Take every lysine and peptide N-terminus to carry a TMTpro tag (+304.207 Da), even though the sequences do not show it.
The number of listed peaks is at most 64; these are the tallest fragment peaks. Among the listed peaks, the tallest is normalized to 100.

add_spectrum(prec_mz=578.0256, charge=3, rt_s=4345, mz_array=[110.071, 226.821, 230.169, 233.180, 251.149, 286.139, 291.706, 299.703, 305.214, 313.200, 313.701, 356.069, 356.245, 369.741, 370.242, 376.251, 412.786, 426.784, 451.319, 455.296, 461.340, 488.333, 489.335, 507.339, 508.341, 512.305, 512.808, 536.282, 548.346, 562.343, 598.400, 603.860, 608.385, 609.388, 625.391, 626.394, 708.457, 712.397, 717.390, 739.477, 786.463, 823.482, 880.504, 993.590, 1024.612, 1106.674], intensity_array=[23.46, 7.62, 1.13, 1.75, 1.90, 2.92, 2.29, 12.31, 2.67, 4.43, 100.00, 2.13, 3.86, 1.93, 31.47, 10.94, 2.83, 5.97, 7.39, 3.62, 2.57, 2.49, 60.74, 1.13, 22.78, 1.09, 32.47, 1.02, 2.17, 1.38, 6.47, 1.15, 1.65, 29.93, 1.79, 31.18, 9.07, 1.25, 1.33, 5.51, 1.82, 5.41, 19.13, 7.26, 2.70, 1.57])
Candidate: ALHLIGDVTGK
Conf.: 0.99
Mods: only the fixed ones; Molecular formula: C66[13C]14H136N16[15N]4O21; Precursor mass error: +0.6 ppm; Share of listed intensity explained: 89%; Cleavages seen: 10 of 10; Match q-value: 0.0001; From protein: Ribose-phosphate pyrophosphokinase (prs, Q6MJR5); Organism: Bdellovibrio bacteriovorus
Explained peaks: 110.071 imm(H), 251.149 int(LH), 286.139 int(IGD), 305.214 whole tag, 313.701 b(3)++, 370.242 b(4)++, 376.251 b(1), 426.784 b(5)++, 451.319 y(1), 455.296 b(6)++, 461.340 a(2), 489.335 b(2), 508.341 y(2), 512.808 b(7)++, 562.343 b(8)++, 598.400 a(3), 603.860 b(9)-H2O++, 608.385 b(3)-H2O, 609.388 y(3), 626.394 b(3), 708.457 y(4), 739.477 b(4), 823.482 y(5), 880.504 y(6), 993.590 y(7), 1024.612 b(7), 1106.674 y(8)

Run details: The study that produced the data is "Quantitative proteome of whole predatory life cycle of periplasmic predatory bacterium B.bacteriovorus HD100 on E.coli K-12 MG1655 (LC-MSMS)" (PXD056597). Sample origin: Bdellovibrio bacteriovorus HD100. Conditions of this sample: strain: HD100 and K-12 MG1655; material: cell pellet; genotype: wild type; medium: Ca/HEPES buffer. The digest was prepared with trypsin. These spectra were measured on Orbitrap Fusion Lumos.